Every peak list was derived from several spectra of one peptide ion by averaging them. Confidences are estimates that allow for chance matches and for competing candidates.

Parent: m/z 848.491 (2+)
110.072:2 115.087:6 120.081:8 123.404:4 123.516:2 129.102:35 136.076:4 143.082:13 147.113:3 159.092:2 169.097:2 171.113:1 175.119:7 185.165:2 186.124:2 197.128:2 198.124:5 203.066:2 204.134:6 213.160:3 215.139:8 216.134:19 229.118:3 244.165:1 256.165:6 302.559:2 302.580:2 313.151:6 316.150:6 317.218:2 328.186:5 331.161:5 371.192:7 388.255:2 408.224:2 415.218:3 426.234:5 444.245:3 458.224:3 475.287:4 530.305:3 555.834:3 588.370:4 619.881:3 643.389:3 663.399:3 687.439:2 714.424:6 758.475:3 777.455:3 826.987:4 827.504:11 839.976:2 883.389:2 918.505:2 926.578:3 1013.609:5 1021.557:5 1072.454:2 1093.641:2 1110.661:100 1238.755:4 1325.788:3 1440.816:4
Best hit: [Carbamyl]-VLDSKPSVLALNIQR
Match confidence: 99%
Modified residues: carbamylation on the N-terminus | Molecular formula: C74H130N22O23 | Theoretical neutral mass: 1694.9679 Da | Share of listed intensity explained: 68% | Taxon: Escherichia coli | Stretches of unproven order: N12-Q14
Ion assignments: 1110.661 (y10); 216.134 (internal-SK); 143.082 (b1); 827.504 (y7); 175.119 (y1); 371.192 (b3); 313.151 (internal-DSK-H2O); 256.165 (b2); 714.424 (y6); 316.150 (internal-LDS); 115.087 (a1); 1013.609 (y9); 331.161 (internal-DSK); 198.124 (internal-SK-H2O); 426.234 (b8-H2O^2); 1440.816 (y13); 1238.755 (y11); 1325.788 (y12); 619.881 (y11^2); 458.224 (b4); 229.118 (internal-LD); 643.389 (y5); 926.578 (y8); 213.160 (internal-VL); 555.834 (y10^2); 530.305 (y4); 663.399 (y12^2); 777.455 (y14^2); 444.245 (internal-LDSK); 185.165 (internal-VL-CO); 1093.641 (y10-NH3); 839.976 (precursor-NH3^2); 203.066 (internal-DS)

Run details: The sample under study is from Escherichia coli. Tandem mass spectra were obtained by HCD.